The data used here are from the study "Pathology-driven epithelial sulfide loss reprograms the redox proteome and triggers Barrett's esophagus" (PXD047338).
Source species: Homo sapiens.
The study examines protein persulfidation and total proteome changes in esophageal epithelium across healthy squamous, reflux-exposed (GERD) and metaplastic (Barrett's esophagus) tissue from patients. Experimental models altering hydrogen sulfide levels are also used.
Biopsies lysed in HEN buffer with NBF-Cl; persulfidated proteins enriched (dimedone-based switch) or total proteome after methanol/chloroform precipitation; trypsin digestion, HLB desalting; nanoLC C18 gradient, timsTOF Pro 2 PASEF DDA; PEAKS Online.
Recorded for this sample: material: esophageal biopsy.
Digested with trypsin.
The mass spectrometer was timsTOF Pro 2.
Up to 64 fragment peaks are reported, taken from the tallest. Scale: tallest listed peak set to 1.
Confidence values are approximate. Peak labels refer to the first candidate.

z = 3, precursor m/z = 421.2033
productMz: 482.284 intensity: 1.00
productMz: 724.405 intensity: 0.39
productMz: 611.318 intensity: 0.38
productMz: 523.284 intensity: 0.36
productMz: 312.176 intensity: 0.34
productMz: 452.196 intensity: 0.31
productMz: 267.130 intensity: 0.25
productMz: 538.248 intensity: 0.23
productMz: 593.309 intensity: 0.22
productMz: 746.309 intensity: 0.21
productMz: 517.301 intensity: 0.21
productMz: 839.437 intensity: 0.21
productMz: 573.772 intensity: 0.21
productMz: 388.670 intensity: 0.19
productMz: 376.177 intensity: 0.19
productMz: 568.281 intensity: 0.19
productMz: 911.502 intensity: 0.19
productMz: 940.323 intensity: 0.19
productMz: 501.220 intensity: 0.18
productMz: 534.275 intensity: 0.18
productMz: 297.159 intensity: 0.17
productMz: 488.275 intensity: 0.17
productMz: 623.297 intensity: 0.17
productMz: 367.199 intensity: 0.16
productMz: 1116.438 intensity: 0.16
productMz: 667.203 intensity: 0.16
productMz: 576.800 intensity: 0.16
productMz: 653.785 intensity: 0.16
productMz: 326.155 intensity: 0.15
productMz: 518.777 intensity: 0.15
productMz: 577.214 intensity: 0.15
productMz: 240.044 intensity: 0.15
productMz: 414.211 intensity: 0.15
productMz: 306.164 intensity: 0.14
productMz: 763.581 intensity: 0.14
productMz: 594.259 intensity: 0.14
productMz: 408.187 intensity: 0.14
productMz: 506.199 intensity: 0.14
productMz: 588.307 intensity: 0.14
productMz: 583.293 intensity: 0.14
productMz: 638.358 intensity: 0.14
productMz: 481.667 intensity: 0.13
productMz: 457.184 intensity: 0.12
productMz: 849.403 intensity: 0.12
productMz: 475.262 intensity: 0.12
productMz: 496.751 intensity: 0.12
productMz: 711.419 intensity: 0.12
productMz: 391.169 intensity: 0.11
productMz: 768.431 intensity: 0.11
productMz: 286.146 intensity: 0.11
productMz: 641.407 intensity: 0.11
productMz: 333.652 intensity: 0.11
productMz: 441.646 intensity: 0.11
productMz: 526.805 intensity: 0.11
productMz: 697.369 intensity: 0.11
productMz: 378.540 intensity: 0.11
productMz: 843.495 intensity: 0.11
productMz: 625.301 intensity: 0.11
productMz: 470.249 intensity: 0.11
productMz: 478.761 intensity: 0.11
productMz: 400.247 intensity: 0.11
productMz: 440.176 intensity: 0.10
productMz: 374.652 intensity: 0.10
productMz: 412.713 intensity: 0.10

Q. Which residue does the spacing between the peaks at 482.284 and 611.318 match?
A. A residue mass of 129.043, that of glutamate (E), matches the observed gap of 129.034.

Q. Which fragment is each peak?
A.
y2 +HR 312.176
y4 +GL 482.284
y5 +E 611.318
y5^2 306.164
y6 +L 724.405
y7 +D 839.437
y5-H2O 593.309
y5-H2O^2 297.159
y8-H2O^2 475.262

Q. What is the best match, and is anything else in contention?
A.
  M[+15.9949]M[+15.9949]KDLEGLHR (99%)

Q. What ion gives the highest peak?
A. m/z 482.284 is y4: the last 4 residues (GLHR), charge 1+.

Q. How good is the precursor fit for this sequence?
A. By calculation the m/z is 421.2058, which means an error of -5.9 ppm.

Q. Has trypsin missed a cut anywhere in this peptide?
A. Yes, 1: after K3.

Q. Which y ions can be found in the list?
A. y2, y4, y5, y6 and y7.